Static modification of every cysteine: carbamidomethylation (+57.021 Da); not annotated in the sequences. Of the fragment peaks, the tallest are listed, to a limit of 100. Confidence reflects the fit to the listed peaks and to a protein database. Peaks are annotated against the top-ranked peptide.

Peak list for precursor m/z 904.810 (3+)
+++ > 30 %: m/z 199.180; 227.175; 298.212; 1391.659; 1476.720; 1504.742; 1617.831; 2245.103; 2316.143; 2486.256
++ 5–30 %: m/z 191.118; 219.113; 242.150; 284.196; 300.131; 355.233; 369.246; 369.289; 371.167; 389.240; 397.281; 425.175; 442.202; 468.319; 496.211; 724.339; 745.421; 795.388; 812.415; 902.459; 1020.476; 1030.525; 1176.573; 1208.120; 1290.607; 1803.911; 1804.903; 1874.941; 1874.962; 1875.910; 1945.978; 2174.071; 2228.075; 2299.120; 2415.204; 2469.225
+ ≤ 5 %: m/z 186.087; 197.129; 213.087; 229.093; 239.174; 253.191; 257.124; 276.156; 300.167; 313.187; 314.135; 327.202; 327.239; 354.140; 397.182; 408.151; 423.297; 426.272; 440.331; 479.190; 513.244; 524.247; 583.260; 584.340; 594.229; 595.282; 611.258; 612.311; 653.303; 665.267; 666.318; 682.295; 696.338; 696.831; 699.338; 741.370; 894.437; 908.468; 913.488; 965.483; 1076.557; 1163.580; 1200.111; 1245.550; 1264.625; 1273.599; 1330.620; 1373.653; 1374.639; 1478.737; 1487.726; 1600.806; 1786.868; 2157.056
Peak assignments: [(227.175, "b2"), (2316.143, "y21"), (298.212, "b3"), (199.180, "a2"), (1391.659, "y12"), (1617.831, "y14"), (2245.103, "y20"), (1504.742, "y13"), (2486.256, "y23"), (1804.903, "y15 isotope"), (1874.941, "y16"), (2174.071, "y19"), (2415.204, "y22"), (242.150, "AVA internal"), (1803.911, "y15"), (1945.978, "y17"), (355.233, "LAVA internal"), (1176.573, "y10"), (1290.607, "y11"), (902.459, "y15^2"), (284.196, "LAV internal"), (397.281, "b4"), (745.421, "y6"), (369.289, "a4"), (2299.120, "y21-NH3"), (371.167, "AANN internal"), (1020.476, "y8"), (389.240, "y3"), (2469.225, "y23-NH3"), (300.131, "ANN internal"), (2228.075, "y20-NH3"), (468.319, "b5"), (1208.120, "y22^2"), (1030.525, "y18^2"), (696.338, "y12^2"), (257.124, "AAN internal"), (1374.639, "y12-NH3"), (276.156, "y2"), (313.187, "AVAA internal"), (229.093, "NN internal"), (2157.056, "y19-NH3"), (1487.726, "y13-NH3"), (186.087, "AN internal"), (1786.868, "y15-NH3"), (1273.599, "y11-NH3"), (1373.653, "y12-H2O"), (1600.806, "y14-NH3")]
What it could be:
* LLAVAANNAAWLITNGVCDRAELEK [99%]
PTMs: only the fixed ones
Chemical formula: C118H194N34O37S
Calculated mass: 2711.4065 Da
Share of listed intensity explained: 81%
Precursor neutral mass: 2711.408 Da
Residues the ladder does not order: G16-V17, C18-D19, R20-E22, E24-K25

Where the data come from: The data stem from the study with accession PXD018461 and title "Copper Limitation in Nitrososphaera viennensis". Species sampled: Nitrososphaera viennensis EN76. Sample details: strain: EN76; material: cells; treatment: copper limitation (TETA chelator); time: 13 days; extract: TRIzol protein extract. Proteolytic enzyme: trypsin. Spectrometer: Q Exactive Plus. Processing: isotope clusters collapsed and converted to charge 1; other peaks left as measured.